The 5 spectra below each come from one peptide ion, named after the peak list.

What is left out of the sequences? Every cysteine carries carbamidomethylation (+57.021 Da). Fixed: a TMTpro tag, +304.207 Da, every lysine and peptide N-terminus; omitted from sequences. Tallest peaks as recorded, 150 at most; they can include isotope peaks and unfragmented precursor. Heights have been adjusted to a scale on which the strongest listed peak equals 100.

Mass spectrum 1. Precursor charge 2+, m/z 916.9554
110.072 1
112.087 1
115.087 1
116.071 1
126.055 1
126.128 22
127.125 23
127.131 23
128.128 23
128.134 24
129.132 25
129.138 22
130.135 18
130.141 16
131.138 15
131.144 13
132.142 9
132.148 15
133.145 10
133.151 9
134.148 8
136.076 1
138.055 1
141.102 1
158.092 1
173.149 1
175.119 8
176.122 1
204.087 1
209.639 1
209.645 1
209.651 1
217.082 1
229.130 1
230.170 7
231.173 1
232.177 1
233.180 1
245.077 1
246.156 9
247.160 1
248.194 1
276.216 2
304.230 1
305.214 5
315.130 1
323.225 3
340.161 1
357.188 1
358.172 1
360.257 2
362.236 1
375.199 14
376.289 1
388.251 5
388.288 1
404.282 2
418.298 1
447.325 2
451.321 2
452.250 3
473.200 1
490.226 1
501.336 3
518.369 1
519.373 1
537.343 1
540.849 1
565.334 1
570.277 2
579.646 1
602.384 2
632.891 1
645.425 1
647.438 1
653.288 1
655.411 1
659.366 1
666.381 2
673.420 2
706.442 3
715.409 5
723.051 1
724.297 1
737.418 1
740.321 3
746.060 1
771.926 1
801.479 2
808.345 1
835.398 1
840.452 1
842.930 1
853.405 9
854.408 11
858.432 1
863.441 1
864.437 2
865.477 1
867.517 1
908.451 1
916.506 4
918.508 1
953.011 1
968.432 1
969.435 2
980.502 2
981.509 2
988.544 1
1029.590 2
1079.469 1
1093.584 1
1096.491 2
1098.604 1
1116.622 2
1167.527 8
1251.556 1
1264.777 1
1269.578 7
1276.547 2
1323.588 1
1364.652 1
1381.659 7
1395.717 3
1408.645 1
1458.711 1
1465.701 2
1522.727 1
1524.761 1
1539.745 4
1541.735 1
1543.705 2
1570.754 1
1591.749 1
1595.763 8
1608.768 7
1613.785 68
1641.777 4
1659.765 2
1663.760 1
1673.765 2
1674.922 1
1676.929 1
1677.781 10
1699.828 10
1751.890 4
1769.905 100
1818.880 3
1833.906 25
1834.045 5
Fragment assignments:
  129.132 reporter ion
  128.134 reporter ion
  127.131 reporter ion
  128.128 reporter ion
  127.125 reporter ion
  129.138 reporter ion
  126.128 reporter ion
  130.135 reporter ion
  130.141 reporter ion
  132.148 reporter ion
  131.138 reporter ion
  375.199 y3
  131.144 reporter ion
  133.145 reporter ion
  132.142 reporter ion
  246.156 y2
  853.405 y7
  133.151 reporter ion
  134.148 reporter ion
  175.119 y1
  1167.527 y10
  1381.659 y12
  305.214 cleaved tag
  1641.777 b12-NH3
  916.506 b6-CH4SO
  452.250 b1
  501.336 b2-CH4SO
  740.321 y6
  602.384 b3-CH4SO
  1029.590 b7-CH4SO
  981.509 b6 M+1
  980.502 b6
  1096.491 y9
  666.381 b3
  801.479 b5-CH4SO
  673.420 b4-CH4SO
  1116.622 b8-CH4SO
  565.334 b2
  737.418 b4
  158.092 y1-NH3
  247.160 y2 M+1
  229.130 y2-NH3
  490.226 y4
  136.076 immonium Y
  968.432 y8
  537.343 a2
  835.398 y7-H2O
  1093.584 b7
  1458.711 b10
  653.288 y5
  865.477 b5
  1251.556 y11-NH3
  112.087 immonium R-NH3
  1079.469 y9-NH3
  358.172 y3-NH3
  473.200 y4-NH3
  176.122 y1 M+1
  315.130 int AQD
  357.188 y3-H2O
Match: M[Oxidation]LTAQDISYDEAR [0.99]
Mass error: +0.9 ppm

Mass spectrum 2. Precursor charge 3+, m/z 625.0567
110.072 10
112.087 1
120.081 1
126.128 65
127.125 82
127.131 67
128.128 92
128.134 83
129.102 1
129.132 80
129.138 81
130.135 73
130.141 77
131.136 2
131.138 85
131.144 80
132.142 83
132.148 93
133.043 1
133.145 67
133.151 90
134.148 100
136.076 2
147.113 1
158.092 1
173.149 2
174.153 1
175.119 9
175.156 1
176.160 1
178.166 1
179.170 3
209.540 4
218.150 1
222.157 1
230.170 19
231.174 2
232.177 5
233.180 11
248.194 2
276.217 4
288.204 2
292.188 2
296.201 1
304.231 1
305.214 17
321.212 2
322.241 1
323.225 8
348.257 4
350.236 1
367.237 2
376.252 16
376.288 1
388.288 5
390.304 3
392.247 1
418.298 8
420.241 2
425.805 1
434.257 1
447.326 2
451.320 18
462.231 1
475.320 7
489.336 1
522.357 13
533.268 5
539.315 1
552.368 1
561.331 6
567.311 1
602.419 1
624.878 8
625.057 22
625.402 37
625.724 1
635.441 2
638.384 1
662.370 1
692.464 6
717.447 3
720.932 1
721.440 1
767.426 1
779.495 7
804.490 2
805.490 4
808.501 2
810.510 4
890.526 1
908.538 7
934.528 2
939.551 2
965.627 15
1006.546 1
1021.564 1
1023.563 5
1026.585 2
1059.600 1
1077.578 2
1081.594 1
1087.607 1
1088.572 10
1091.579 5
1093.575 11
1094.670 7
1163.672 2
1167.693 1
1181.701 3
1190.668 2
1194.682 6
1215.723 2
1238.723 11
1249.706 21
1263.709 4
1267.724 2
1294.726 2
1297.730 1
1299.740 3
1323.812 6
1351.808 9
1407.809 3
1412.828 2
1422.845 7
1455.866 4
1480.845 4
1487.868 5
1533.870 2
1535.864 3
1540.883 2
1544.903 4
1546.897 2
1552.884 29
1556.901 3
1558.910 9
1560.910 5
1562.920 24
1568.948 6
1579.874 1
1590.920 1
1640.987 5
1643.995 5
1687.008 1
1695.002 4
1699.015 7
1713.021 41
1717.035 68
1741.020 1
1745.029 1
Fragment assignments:
  134.148 reporter ion
  132.148 reporter ion
  128.128 reporter ion
  133.151 reporter ion
  131.138 reporter ion
  132.142 reporter ion
  128.134 reporter ion
  127.125 reporter ion
  129.138 reporter ion
  129.132 reporter ion
  131.144 reporter ion
  130.141 reporter ion
  130.135 reporter ion
  133.145 reporter ion
  127.131 reporter ion
  126.128 reporter ion
  625.057 p³⁺
  451.320 y1
  305.214 cleaved tag
  965.627 b3
  522.357 y2
  1238.723 b6
  1351.808 b7
  418.298 b1
  908.538 y6
  779.495 y5
  1422.845 b8
  1094.670 b4
  1323.812 a7
  692.464 y4
  1023.563 y7
  1455.866 y8
  1181.701 b5
  390.304 a1
  635.441 y3
  131.136 reporter ion
  425.805 b2²⁺
  890.526 y6-H2O
  1006.546 y7-NH3
Match: LKDESGIAK [0.99]
Mass error: -1.0 ppm

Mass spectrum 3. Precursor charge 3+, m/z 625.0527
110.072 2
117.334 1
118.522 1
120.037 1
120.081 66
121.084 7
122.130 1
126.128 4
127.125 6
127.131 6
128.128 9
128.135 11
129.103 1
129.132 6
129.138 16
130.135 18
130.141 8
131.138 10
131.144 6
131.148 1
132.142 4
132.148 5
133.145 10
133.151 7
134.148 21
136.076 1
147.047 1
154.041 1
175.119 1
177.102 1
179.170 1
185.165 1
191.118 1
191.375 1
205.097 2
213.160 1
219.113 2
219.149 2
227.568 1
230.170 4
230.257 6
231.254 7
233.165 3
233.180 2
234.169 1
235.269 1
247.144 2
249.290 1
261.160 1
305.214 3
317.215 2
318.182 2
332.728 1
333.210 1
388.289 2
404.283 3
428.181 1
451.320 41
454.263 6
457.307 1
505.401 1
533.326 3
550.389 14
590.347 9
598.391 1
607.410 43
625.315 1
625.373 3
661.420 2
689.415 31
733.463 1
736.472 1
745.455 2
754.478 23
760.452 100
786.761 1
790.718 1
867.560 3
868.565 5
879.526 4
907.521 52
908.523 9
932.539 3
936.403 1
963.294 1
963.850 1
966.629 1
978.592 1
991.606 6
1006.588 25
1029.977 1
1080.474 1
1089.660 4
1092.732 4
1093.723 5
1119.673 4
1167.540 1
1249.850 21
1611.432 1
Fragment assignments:
  760.452 b5
  120.081 immonium F
  907.521 b6
  607.410 y3
  451.320 y1
  689.415 b4
  1006.588 b7
  754.478 y4
  134.148 reporter ion
  130.135 reporter ion
  129.138 reporter ion
  550.389 y2
  128.135 reporter ion
  131.138 reporter ion
  133.145 reporter ion
  128.128 reporter ion
  590.347 b3
  908.523 b6 M+1
  130.141 reporter ion
  121.084 immonium F M+1
  133.151 reporter ion
  127.125 reporter ion
  131.144 reporter ion
  129.132 reporter ion
  127.131 reporter ion
  132.148 reporter ion
  126.128 reporter ion
  879.526 a6
  132.142 reporter ion
  1119.673 b8
  404.283 b1
  305.214 cleaved tag
  233.165 int LF-CO
  867.560 y5
  533.326 b2
  219.149 int FV-CO
  661.420 a4
  318.182 int VAF
  205.097 int FG
  247.144 int FV
  219.113 int AF
  191.118 int AF-CO
  213.160 int VL
  185.165 int VL-CO
  261.160 int LF
  966.629 y6
  978.592 a7
  234.169 int LF-CO M+1
  736.472 y4-H2O
  177.102 int FG-CO
  131.148 reporter ion
Match: VEGVAFVLFGVK [0.99]
Mass error: -0.4 ppm

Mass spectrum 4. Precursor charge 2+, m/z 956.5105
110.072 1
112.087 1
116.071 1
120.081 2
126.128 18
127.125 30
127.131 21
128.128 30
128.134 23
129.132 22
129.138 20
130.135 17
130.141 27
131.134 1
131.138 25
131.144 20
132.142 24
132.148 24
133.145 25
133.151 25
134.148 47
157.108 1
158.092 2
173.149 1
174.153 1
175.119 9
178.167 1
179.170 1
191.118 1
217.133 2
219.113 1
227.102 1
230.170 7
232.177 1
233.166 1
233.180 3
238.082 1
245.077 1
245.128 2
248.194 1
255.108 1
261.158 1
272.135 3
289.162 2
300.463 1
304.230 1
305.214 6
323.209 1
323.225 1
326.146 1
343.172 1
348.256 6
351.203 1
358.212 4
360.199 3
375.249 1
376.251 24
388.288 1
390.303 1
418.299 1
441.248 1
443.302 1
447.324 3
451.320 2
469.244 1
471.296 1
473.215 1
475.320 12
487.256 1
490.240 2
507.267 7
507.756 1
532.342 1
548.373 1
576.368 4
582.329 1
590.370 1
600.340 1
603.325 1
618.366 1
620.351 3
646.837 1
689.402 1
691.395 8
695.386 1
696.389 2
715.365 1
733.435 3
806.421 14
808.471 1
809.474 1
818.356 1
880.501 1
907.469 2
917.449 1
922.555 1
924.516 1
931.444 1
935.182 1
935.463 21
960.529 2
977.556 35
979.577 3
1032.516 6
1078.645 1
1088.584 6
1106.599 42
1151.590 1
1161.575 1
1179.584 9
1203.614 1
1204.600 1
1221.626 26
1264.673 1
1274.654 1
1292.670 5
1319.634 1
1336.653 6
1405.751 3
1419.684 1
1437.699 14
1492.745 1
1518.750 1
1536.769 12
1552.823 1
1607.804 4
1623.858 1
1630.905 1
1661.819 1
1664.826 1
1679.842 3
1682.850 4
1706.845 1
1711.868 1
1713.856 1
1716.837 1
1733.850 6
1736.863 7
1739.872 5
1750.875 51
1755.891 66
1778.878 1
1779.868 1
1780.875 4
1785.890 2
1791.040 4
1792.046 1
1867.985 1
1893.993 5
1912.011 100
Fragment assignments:
  1912.011 p
  134.148 reporter ion
  1106.599 y9
  977.556 y8
  127.125 reporter ion
  128.128 reporter ion
  130.141 reporter ion
  1221.626 y10
  133.151 reporter ion
  133.145 reporter ion
  131.138 reporter ion
  132.148 reporter ion
  376.251 b1
  132.142 reporter ion
  128.134 reporter ion
  129.132 reporter ion
  935.463 b6
  127.131 reporter ion
  131.144 reporter ion
  129.138 reporter ion
  126.128 reporter ion
  130.135 reporter ion
  806.421 b5
  1437.699 y12
  1536.769 y13
  475.320 b2
  175.119 y1
  1179.584 b8
  691.395 b4
  507.267 y4
  1088.584 y9-H2O
  348.256 a1
  1032.516 b7
  305.214 cleaved tag
  1336.653 y11
  1292.670 b9
  358.212 int PFL
  576.368 b3
  620.351 y5
  1405.751 b10
  733.435 y6
  272.135 y2-NH3
  447.324 a2
  360.199 y3
  217.133 int PF-CO
  245.128 int PF
  960.529 y8-NH3
  907.469 a6
  490.240 y4-NH3
  158.092 y1-NH3
  120.081 immonium F
  289.162 y2
  471.296 int PFLI
  1151.590 a8
  1204.600 y10-NH3
  343.172 y3-NH3
  112.087 immonium R-NH3
  261.158 int FL
  618.366 int PFLIF
  1264.673 a9
  1552.823 b11
  1518.750 y13-H2O
  1419.684 y12-H2O
  603.325 y5-NH3
  880.501 y7
  1203.614 y10-H2O
  1319.634 y11-NH3
  219.113 int FA
  131.134 reporter ion
  233.166 int FL-CO
  245.077 int DE
  227.102 int EP
  487.256 int EPFL
  1161.575 b8-H2O
  548.373 a3
  1274.654 b9-H2O
  1623.858 b12
  689.402 int PFLIFA
  191.118 int FA-CO
  157.108 y1-H2O
  917.449 b6-H2O
Match: AVTDDEPFLIFANR [0.99]
Mass error: +0.1 ppm

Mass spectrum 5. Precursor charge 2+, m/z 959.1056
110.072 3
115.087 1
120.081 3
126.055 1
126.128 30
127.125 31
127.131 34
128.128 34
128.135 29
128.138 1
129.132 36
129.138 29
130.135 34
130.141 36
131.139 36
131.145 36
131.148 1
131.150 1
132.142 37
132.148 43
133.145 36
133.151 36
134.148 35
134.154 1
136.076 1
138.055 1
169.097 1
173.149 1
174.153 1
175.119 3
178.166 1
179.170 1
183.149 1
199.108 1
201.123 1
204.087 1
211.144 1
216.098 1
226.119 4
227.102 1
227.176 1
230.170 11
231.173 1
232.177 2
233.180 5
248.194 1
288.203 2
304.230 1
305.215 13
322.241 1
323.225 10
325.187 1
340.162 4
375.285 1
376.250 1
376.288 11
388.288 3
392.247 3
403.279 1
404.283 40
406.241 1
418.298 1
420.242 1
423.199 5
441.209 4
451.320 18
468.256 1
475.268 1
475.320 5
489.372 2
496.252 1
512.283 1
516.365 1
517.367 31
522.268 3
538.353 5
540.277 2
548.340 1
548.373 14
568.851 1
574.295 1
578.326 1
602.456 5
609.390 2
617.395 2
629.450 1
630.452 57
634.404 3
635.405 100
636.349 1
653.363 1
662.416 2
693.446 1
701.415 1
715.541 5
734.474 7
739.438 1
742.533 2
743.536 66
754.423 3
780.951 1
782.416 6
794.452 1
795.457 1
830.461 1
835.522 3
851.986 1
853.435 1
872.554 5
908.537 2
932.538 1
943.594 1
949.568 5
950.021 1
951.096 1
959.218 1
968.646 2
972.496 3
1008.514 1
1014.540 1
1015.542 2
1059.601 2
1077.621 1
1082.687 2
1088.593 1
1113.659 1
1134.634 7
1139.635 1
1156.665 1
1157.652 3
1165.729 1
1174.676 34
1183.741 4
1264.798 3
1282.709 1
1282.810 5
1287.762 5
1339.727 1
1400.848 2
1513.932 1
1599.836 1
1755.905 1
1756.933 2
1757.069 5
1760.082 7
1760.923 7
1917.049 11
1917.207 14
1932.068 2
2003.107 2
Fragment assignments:
  635.405 y3
  743.536 b4
  630.452 b3
  132.148 reporter ion
  404.283 b1
  132.142 reporter ion
  131.139 reporter ion
  133.151 reporter ion
  133.145 reporter ion
  130.141 reporter ion
  129.132 reporter ion
  131.145 reporter ion
  134.148 reporter ion
  1174.676 y8
  128.128 reporter ion
  130.135 reporter ion
  127.131 reporter ion
  517.367 b2
  127.125 reporter ion
  126.128 reporter ion
  129.138 reporter ion
  128.135 reporter ion
  451.320 y1
  1917.207 p
  305.215 cleaved tag
  376.288 a1
  734.474 y4
  715.541 a4
  949.568 y6
  602.456 a3
  1287.762 y9
  1282.810 b9
  538.353 y2
  226.119 int PQ
  441.209 int PQNT
  340.162 int PQN
  1183.741 b8
  835.522 y5
  1157.652 y8-NH3
  1264.798 b9-H2O
  617.395 y3-H2O
  1400.848 y10
  540.277 int PQNTV
  489.372 a2
  1082.687 b7
  968.646 b6
  1156.665 y8-H2O
  1165.729 b8-H2O
  1513.932 y11
  211.144 int LP
  128.138 reporter ion
  134.154 reporter ion
  183.149 int LP-CO
  131.150 reporter ion
  216.098 int NT
  932.538 y6-NH3
  1077.621 y7
  131.148 reporter ion
  227.176 int LL
  201.123 int TV
Match: VLLLPQNTVPSK [0.99]
Mass error: +0.6 ppm

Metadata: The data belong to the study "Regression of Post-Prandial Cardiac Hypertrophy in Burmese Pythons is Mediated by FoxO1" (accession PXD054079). Sample source (organism): Python bivittatus. Enzymatic digestion was performed using trypsin. Instrument used: Q Exactive HF-X. Processing: isotope clusters collapsed and converted to charge 1; other peaks left as measured.